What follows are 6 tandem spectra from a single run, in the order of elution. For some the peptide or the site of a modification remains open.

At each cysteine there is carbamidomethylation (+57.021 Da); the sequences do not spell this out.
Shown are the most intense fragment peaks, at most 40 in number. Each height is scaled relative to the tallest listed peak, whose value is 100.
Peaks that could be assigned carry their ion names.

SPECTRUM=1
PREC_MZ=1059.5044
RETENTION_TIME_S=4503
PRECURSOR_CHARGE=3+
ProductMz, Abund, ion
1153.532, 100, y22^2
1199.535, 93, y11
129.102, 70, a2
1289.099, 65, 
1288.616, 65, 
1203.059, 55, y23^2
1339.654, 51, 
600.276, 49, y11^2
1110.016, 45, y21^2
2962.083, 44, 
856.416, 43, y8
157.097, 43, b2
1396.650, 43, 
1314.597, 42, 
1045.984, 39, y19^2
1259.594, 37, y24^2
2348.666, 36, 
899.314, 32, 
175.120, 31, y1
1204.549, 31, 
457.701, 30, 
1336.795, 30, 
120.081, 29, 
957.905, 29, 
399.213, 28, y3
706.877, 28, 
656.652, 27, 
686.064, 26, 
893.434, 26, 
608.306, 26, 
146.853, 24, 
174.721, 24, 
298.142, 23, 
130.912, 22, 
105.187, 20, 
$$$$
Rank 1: GVNNDTGLVSGASLYDKGDLPMDSAAEVHSR isolated at M+1
Match confidence: favoured, 80%

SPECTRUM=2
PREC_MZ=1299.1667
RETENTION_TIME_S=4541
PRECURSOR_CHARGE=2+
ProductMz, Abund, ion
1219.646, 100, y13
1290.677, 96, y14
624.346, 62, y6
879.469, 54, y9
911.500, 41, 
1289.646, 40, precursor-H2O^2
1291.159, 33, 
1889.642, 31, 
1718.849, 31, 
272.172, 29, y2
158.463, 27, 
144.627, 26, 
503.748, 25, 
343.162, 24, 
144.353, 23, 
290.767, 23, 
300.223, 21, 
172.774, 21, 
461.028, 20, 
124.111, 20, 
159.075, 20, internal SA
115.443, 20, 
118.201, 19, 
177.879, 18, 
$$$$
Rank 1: GIDVSQFGMAATKAPTAAPSAPPSAPR isolated at M+1
Match confidence: uncertain, 60%

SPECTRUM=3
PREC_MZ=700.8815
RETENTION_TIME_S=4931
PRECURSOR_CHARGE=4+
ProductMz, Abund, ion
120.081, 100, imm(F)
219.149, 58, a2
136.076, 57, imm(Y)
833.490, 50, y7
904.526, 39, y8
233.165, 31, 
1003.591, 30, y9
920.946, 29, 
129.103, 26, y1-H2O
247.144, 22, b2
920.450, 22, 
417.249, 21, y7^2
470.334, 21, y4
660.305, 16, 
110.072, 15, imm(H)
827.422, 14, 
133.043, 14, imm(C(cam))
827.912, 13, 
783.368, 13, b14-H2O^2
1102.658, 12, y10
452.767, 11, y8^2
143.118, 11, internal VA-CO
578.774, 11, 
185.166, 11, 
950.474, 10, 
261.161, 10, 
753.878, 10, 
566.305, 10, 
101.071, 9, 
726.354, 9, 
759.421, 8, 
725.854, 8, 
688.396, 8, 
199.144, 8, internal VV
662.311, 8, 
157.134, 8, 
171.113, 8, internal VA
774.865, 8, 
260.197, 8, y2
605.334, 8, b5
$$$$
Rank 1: VFTTRPDTLCGATYLVVAPEHPLLK isolated at M+2
Match confidence: probable, 90%
Chemical formula: C128H204N32O36S; Explained intensity: 68%; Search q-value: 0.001; Residues the ladder does not order: V1-F2, T3-R5, P6-L15, P19-H21, P22-L23, L24-K25

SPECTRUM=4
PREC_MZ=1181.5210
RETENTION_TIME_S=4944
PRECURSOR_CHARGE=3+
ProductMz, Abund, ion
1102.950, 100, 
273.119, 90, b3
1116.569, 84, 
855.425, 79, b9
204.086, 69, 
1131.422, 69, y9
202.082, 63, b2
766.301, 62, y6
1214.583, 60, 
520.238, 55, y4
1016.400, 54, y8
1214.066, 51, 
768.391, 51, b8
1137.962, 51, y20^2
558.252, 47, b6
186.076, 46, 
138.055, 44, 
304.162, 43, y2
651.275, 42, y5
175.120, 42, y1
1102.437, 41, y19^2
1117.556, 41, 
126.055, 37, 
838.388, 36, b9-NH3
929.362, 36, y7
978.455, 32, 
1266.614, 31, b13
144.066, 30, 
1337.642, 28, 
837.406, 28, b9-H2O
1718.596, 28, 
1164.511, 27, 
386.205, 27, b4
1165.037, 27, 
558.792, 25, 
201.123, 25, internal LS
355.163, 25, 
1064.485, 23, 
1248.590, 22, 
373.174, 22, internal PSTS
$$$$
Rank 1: SNALGDPLSPNTVAPSTSIEDDDIDSYDMSEER isolated at M+2
Match confidence: probable, 95%
Chemical formula: C145H226N38O63S; Explained intensity: 55%; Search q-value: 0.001; Residues the ladder does not order: S1-N2, G5-D6, P7-L8, P10-V13, P15-I24, S30-E31

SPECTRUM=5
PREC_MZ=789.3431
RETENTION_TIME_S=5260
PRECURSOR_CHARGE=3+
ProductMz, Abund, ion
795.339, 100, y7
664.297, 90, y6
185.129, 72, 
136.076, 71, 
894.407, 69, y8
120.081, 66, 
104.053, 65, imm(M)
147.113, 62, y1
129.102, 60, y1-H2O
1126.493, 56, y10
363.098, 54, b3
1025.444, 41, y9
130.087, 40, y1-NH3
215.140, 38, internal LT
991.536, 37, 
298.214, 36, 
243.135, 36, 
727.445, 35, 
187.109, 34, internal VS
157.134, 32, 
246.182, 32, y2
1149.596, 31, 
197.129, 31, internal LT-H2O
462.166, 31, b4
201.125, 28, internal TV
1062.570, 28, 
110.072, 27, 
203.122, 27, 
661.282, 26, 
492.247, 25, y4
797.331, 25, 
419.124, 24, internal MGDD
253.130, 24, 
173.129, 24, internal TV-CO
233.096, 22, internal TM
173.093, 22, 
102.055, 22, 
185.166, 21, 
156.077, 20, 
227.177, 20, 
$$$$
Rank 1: CSDVSSTVDSSLTMVMGDDMVK isolated at M+2
Match confidence: probable, 90%
Chemical formula: C93H158N24O39S4; Explained intensity: 58%; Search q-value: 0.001; Residues the ladder does not order: C1-D3, S5-L12, G17-D18, D19-M20

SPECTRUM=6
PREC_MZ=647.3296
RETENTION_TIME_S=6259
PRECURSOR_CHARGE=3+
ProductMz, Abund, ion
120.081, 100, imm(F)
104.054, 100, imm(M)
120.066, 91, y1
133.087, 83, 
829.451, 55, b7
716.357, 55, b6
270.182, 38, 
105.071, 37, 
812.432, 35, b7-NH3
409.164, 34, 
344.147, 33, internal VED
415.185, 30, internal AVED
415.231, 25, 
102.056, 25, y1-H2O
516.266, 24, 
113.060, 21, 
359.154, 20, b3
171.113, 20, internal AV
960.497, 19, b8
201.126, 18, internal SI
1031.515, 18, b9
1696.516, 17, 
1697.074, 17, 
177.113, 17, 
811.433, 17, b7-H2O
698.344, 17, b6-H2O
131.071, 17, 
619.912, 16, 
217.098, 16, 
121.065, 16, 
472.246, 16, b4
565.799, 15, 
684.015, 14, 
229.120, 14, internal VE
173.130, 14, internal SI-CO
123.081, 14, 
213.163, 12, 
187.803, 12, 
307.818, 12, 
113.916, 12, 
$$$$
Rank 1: QTELPFLMAVEDVFSIT
Match confidence: probable, 90%
Chemical formula: C89H138N18O28S; Explained intensity: 60%; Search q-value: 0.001; Residues the ladder does not order: Q1-E3, P5-F6, V10-I16

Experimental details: Sample species: Marchantia polymorpha. Protease used: trypsin. Spectra from Q Exactive, fragmentation method HCD.